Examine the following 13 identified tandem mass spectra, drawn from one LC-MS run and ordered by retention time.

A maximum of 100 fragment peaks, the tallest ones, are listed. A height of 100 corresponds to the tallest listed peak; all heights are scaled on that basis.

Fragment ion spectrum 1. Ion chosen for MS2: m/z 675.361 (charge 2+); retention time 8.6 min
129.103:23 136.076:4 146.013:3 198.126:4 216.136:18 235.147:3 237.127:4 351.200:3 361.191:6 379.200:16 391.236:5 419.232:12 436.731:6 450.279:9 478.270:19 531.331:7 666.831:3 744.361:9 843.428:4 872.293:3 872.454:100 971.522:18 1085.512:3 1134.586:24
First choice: SKYVPEDVERK (prob. 0.90)
Formula: C59H96N16O20; From protein: Leucine--tRNA ligase (leuS, A0A4P6HP58)
Labelled peaks: y4 = 531.331, y7 = 872.454, y7^2 = 436.731, y8 = 971.522, y9 = 1134.586, b2 = 216.136, b3 = 379.200, b4 = 478.270, y1-H2O = 129.103, b2-H2O = 198.126, b3-H2O = 361.191, int(KYV) = 391.236, imm Y = 136.076

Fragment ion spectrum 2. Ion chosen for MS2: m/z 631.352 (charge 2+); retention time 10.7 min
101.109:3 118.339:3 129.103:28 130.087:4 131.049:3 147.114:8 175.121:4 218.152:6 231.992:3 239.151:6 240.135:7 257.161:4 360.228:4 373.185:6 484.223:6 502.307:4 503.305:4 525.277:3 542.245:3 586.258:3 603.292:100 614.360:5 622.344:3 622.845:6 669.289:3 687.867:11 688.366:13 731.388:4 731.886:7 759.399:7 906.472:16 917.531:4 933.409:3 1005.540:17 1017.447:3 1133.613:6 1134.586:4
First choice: KQVFAGEAAAAAK (prob. 0.99)
Formula: C56H92N16O17; From protein: N-acylneuraminate-9-phosphate synthase (C3Y92_14295, A0A4P6I381)
Labelled peaks: y1 = 147.114, y2 = 218.152, y4 = 360.228, y6 = 502.307, y8 = 688.366, y9 = 759.399, y10 = 906.472, y11 = 1005.540, y12 = 1133.613, b2 = 257.161, b4 = 503.305, y1-H2O = 129.103, y1-NH3 = 130.087, b2-H2O = 239.151, b2-NH3 = 240.135, a1 = 101.109, parent-H2O^2 = 622.344, parent-NH3^2 = 622.845

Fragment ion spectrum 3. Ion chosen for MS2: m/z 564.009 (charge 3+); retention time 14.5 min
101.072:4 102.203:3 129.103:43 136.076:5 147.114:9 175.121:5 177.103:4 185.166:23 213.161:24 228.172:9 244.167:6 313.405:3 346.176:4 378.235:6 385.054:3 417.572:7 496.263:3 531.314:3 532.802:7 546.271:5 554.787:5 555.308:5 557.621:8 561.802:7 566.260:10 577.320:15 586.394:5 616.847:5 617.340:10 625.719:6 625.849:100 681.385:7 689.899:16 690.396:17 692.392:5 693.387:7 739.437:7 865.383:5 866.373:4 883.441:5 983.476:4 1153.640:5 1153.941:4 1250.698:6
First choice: VLVKPPTAELRPNQK (prob. 0.90)
Formula: C76H132N22O21; From protein: Glutamine-dependent NAD(+) synthetase (nadE, A0A4P6HKA6)
Labelled peaks: y1 = 147.114, y6^2 = 378.235, y10 = 1153.640, y10^2 = 577.320, y11 = 1250.698, y11^2 = 625.849, y12^2 = 689.899, y13^2 = 739.437, b2 = 213.161, y1-H2O = 129.103, y11-H2O^2 = 616.847, y11-NH3^2 = 617.340, y12-NH3^2 = 681.385, a2 = 185.166, int(VK) = 228.172, int(RPNQ) = 496.263, imm Q = 101.072, y12^2 M+1 = 690.396

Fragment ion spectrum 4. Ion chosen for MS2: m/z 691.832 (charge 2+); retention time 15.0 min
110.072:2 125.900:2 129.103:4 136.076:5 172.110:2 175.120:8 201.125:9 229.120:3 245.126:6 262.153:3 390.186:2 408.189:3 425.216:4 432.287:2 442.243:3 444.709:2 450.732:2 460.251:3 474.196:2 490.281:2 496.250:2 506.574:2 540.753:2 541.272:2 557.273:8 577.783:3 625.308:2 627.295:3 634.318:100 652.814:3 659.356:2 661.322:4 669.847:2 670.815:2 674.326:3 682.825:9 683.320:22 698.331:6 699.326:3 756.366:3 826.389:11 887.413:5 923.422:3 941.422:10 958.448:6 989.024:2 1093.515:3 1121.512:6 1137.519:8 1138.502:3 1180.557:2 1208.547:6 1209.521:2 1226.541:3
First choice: DLGRDQAMAYSR (prob. 0.99)
Formula: C56H91N19O20S; From protein: GGDEF domain-containing protein (C3Y92_04205, A0A4P6HIU9)
Labelled peaks: y1 = 175.120, y2 = 262.153, y3 = 425.216, y4 = 496.250, y5 = 627.295, y6 = 698.331, y7 = 826.389, y8 = 941.422, y10^2 = 577.783, y11^2 = 634.318, b2 = 229.120, b4 = 442.243, b5 = 557.273, b7 = 756.366, b8 = 887.413, b9 = 958.448, b10 = 1121.512, b11 = 1208.547, y2-NH3 = 245.126, y3-NH3 = 408.189, y8-H2O = 923.422, y9-NH3^2 = 540.753, y10-NH3 = 1137.519, y11-H2O^2 = 625.308, a2 = 201.125, a10 = 1093.515, a11 = 1180.557, parent-H2O^2 = 682.825, parent-NH3^2 = 683.320, imm Y = 136.076

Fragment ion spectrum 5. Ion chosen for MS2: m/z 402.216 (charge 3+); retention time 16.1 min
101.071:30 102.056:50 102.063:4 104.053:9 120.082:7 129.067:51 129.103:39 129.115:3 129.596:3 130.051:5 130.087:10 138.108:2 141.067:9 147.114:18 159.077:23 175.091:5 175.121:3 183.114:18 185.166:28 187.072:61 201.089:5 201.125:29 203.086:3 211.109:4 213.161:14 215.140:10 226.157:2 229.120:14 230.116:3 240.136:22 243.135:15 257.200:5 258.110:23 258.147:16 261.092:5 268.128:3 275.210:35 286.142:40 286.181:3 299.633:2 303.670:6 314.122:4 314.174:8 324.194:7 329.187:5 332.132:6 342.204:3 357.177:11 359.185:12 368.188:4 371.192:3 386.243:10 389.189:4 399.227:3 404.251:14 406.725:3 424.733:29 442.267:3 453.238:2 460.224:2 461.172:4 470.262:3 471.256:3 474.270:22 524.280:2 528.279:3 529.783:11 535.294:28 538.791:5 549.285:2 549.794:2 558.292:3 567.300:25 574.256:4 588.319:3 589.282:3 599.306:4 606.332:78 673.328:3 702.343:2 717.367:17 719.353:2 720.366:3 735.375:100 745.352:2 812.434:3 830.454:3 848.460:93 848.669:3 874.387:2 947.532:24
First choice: AGEVLEAMEKK (prob. 0.99)
Formula: C51H89N13O18S; From protein: Polyribonucleotide nucleotidyltransferase (pnp, A0A4V0YQN0)
Labelled peaks: y1 = 147.114, y2 = 275.210, y2^2 = 138.108, y3 = 404.251, y4 = 535.294, y5 = 606.332, y5^2 = 303.670, y6 = 735.375, y6^2 = 368.188, y7 = 848.460, y7^2 = 424.733, y8 = 947.532, y8^2 = 474.270, y9^2 = 538.791, y10^2 = 567.300, b2 = 129.067, b3 = 258.110, b4 = 357.177, b5 = 470.262, b6 = 599.306, y1-H2O = 129.103, y1-NH3 = 130.087, y2-H2O = 257.200, y2-NH3^2 = 129.596, y3-H2O = 386.243, y5-H2O = 588.319, y6-H2O = 717.367, y6-H2O^2 = 359.185, y7-H2O = 830.454, y9-H2O^2 = 529.783, y10-H2O^2 = 558.292, a2 = 101.071, a3 = 230.116, a5 = 442.267, int(GE-CO) = 159.077, int(AM-CO) = 175.091, int(VL-CO) = 185.166, int(GE) = 187.072, int(EA) = 201.089, int(EV-CO) = 201.125, int(AM) = 203.086, int(EV-H2O) = 211.109, int(VL) = 213.161, int(LE-CO) = 215.140, int(EV) = 229.120, int(EK-H2O) = 240.136, int(LE) = 243.135, int(EK) = 258.147, int(ME) = 261.092, int(GEV-H2O) = 268.128, int(GEV) = 286.142, int(LEA) = 314.174, int(EVL-H2O) = 324.194, int(EAM) = 332.132, int(EVL) = 342.204, int(MEK) = 389.189, int(GEVL) = 399.227, int(AMEK) = 460.224, int(EAME) = 461.172, imm E = 102.056, imm M = 104.053

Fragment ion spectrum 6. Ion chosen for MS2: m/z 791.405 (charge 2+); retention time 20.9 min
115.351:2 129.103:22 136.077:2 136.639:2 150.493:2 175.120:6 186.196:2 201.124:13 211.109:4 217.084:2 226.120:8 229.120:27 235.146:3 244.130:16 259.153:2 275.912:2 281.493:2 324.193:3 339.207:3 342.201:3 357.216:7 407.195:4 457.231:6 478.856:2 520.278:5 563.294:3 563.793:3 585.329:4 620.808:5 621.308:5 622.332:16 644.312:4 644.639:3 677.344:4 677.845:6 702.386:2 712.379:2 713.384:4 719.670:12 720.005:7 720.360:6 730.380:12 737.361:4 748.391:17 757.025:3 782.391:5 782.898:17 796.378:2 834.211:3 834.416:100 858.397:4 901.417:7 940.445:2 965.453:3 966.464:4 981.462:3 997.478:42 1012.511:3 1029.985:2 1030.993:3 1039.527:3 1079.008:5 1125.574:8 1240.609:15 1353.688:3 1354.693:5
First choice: EVIDKYPDSAFAAR (prob. 0.99)
Formula: C71H108N18O23; From protein: Tol-pal system protein YbgF (ygbF, A0A4P6HKG7)
Labelled peaks: y1 = 175.120, y6 = 622.332, y7 = 737.361, y8 = 834.416, y9 = 997.478, y10 = 1125.574, y10^2 = 563.294, y11 = 1240.609, y11^2 = 620.808, y12 = 1353.688, y12^2 = 677.344, b2 = 229.120, b3 = 342.201, b4 = 457.231, b5 = 585.329, b6 = 748.391, b2-H2O = 211.109, b3-H2O = 324.193, b6-H2O = 730.380, a2 = 201.124, parent-H2O^2 = 782.391, parent-NH3^2 = 782.898, int(DK) = 244.130, int(IDK) = 357.216, int(DKY) = 407.195, int(IDKY) = 520.278, imm Y = 136.077, y10^2 M+1 = 563.793, y11^2 M+1 = 621.308, y12^2 M+1 = 677.845, y12 M+1 = 1354.693

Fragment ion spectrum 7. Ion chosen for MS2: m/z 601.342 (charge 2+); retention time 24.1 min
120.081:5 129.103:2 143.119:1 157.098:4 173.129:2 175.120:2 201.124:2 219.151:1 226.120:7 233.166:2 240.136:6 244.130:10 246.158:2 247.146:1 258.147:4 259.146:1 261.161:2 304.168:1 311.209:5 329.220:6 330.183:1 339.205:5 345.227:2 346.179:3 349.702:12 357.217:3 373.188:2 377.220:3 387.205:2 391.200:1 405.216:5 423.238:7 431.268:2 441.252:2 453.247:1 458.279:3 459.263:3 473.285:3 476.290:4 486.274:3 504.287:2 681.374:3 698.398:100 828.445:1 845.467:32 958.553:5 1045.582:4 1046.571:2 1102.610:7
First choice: VGSLFPQQVAR (prob. 0.99)
Formula: C54H88N16O15; From protein: Phosphoglucosamine mutase (glmM, A0A4P6HRG0)
Labelled peaks: y1 = 175.120, y2 = 246.158, y3 = 345.227, y4 = 473.285, y6 = 698.398, y6^2 = 349.702, y7 = 845.467, y7^2 = 423.238, y8 = 958.553, y9 = 1045.582, y10 = 1102.610, b2 = 157.098, b3 = 244.130, b4 = 357.217, b5 = 504.287, y6-NH3 = 681.374, y7-NH3 = 828.445, b3-H2O = 226.120, b4-H2O = 339.205, b5-H2O = 486.274, a2 = 129.103, a4 = 329.220, a5 = 476.290, int(SL-CO) = 173.129, int(SL) = 201.124, int(LF-CO) = 233.166, int(GSL-H2O) = 240.136, int(GSL) = 258.147, int(LF) = 261.161, int(FPQ) = 373.188, int(GSLF) = 405.216, int(PQQV) = 453.247, imm F = 120.081

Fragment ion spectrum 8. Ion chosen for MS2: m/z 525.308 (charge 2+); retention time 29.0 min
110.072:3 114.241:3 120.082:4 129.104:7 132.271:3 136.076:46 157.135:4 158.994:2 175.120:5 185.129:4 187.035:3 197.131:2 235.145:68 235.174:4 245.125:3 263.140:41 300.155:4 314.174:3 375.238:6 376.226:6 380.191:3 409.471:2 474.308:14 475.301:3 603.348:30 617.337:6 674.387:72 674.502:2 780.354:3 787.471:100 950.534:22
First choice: VYLAEVLSR (prob. 0.99)
Formula: C48H80N12O14; From protein: RimK family alpha-L-glutamate ligase (C3Y92_10880, A0A4P6HR09)
Labelled peaks: y1 = 175.120, y3 = 375.238, y4 = 474.308, y5 = 603.348, y6 = 674.387, y7 = 787.471, y8 = 950.534, b2 = 263.140, b3 = 376.226, a2 = 235.145, int(LA-CO) = 157.135, int(LA) = 185.129, int(AEV) = 300.155, int(LAE) = 314.174, imm Y = 136.076

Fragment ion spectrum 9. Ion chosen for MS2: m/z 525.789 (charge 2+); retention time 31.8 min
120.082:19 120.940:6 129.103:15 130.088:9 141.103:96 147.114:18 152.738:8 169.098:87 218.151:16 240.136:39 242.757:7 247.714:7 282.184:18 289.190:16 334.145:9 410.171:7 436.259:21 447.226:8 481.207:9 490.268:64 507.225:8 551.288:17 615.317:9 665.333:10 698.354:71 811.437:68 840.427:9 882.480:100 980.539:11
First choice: APALFDFAAK (prob. 0.99)
Formula: C51H75N11O13; From protein: Cofactor-independent phosphoglycerate mutase (C3Y92_13270, A0A4P6HND2)
Labelled peaks: y1 = 147.114, y2 = 218.151, y3 = 289.190, y4 = 436.259, y5 = 551.288, y6 = 698.354, y7 = 811.437, y8 = 882.480, y9^2 = 490.268, b2 = 169.098, b3 = 240.136, b6 = 615.317, y1-H2O = 129.103, y1-NH3 = 130.088, a2 = 141.103, int(PAL) = 282.184, int(FDF) = 410.171, int(ALFD) = 447.226, imm F = 120.082

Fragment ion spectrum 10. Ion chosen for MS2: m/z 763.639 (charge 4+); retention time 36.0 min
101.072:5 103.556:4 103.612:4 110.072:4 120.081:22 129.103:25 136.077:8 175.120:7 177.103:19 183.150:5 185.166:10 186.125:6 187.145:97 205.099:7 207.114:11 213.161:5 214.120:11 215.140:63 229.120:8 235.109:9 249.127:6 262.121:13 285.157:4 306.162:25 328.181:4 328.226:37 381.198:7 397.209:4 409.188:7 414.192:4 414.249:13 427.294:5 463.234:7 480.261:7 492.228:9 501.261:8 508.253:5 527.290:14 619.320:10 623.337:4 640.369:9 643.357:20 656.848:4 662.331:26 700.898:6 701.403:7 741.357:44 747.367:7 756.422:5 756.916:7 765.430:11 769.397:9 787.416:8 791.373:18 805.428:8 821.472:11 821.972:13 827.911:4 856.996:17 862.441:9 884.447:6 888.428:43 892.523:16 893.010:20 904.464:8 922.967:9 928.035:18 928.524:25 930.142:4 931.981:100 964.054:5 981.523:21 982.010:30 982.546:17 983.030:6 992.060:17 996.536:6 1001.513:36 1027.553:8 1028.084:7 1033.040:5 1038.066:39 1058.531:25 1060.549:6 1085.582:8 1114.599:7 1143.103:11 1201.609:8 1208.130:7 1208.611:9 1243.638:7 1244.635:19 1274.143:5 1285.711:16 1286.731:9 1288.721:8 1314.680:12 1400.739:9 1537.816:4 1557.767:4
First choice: GFGFVEMDDAGAAAAIQNLDGKELGGRTLK (prob. 0.90)
Formula: C132H211N37O44S; From protein: RNA-binding protein (C3Y92_15630, A0A4V0YR51)
Labelled peaks: y12 = 1286.731, y13^2 = 700.898, y15^2 = 821.472, y16^2 = 856.996, y17^2 = 892.523, y18^2 = 928.035, y20^2 = 992.060, y21^2 = 1027.553, y24^2 = 1208.130, b2 = 205.099, b3 = 262.121, b4 = 409.188, b5 = 508.253, y1-H2O = 129.103, y14-NH3^2 = 756.422, y20-H2O^2 = 983.030, a2 = 177.103, a5 = 480.261, imm Q = 101.072, imm F = 120.081, y13^2 M+1 = 701.403, y15^2 M+1 = 821.972
Likely also present: NVAELLFPDDPAAR (2+), giving y1 = 175.120, b2 = 214.120, b3 = 285.157, y4 = 414.249, b6 = 640.369, y7 = 741.357, y8 = 888.428, y9 = 1001.513, y10 = 1114.599, y11 = 1243.638, y12 = 1314.680

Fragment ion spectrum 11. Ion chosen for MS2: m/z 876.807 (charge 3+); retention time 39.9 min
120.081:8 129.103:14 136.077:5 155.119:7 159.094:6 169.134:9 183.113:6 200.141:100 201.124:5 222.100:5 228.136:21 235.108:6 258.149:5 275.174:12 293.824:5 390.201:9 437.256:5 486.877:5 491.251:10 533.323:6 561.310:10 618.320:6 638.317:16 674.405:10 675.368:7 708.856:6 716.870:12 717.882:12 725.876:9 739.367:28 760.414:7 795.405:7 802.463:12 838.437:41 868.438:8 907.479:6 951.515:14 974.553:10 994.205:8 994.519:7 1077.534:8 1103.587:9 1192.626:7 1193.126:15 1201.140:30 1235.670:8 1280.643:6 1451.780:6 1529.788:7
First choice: NIPVGVAHIQATFNNTIVTFTDQK (prob. 0.90)
Formula: C118H186N32O36; From protein: Small ribosomal subunit protein uS11 (rpsK, A0A4P6I3G5)
Labelled peaks: y2 = 275.174, y3 = 390.201, y4 = 491.251, y5 = 638.317, y6 = 739.367, y7 = 838.437, y8 = 951.515, y11 = 1280.643, y22^2 = 1201.140, b2 = 228.136, y1-H2O = 129.103, y2-NH3 = 258.149, y22-NH3^2 = 1192.626, a2 = 200.141, int(VT-H2O) = 183.113, int(VT) = 201.124, imm F = 120.081, y22-NH3^2 M+1 = 1193.126

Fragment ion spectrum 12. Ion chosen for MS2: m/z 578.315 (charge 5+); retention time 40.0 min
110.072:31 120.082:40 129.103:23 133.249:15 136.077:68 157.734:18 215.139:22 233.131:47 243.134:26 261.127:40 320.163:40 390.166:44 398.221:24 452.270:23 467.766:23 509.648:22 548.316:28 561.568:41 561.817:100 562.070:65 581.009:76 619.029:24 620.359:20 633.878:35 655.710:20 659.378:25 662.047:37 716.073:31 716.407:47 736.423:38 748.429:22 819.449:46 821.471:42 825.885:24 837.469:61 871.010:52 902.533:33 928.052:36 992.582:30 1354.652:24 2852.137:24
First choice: IEMDGVPYEIVDFLHVKPGKGGAFIR (prob. 0.90)
Formula: C134H207N33O36S; From protein: Elongation factor P (efp, A0A4V0YQX5)
Labelled peaks: y6 = 620.359, y9 = 902.533, y12^2 = 633.878, y14^3 = 509.648, y15^2 = 821.471, y16^2 = 871.010, y16^3 = 581.009, y19^3 = 716.073, y20^3 = 748.429, b2 = 243.134, a2 = 215.139, int(FLH) = 398.221, imm H = 110.072, imm F = 120.082, imm Y = 136.077, y19^3 M+1 = 716.407

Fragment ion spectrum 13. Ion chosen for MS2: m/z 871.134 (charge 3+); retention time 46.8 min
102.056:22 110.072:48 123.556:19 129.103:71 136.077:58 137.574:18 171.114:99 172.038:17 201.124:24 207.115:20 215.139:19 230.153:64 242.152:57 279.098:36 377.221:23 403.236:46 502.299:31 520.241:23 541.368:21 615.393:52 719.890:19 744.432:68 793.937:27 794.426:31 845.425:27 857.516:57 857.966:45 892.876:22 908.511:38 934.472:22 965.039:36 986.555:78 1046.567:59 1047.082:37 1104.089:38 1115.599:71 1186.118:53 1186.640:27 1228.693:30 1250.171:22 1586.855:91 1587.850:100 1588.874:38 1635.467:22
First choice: LGAYDYITKPFNLEELELVVER (prob. 0.99)
Formula: C121H187N27O37; From protein: Sigma-54-dependent Fis family transcriptional regulator (C3Y92_00805, A0A4P6HGH8)
Labelled peaks: y3 = 403.236, y4 = 502.299, y5 = 615.393, y6 = 744.432, y7 = 857.516, y8 = 986.555, y9 = 1115.599, y10 = 1228.693, y13 = 1586.855, y13^2 = 793.937, y14^2 = 857.966, y15^2 = 908.511, y16^2 = 965.039, y17^2 = 1046.567, y18^2 = 1104.089, b2 = 171.114, b3 = 242.152, b5 = 520.241, b16^2 = 934.472, int(IT) = 215.139, int(TK) = 230.153, int(YD) = 279.098, imm E = 102.056, imm Y = 136.077, y13 M+1 = 1587.850

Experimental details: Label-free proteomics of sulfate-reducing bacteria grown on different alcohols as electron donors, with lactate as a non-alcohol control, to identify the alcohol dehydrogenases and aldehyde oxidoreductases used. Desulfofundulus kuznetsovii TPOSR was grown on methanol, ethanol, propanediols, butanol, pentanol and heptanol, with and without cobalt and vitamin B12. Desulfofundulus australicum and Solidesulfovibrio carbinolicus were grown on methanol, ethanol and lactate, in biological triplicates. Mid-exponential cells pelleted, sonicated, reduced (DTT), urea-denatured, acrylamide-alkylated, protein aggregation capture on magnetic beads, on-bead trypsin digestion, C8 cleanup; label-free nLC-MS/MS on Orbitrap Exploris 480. Conditions of this sample: material: cells; genotype: wild type; treatment: electron donor: ethanol; dose: 20 mM; medium: sulfate basal medium with cobalt and vitamin B12; time: mid-exponential phase. The proteins underwent trypsin digestion. Which instrument and fragmentation? Orbitrap Exploris 480 and HCD.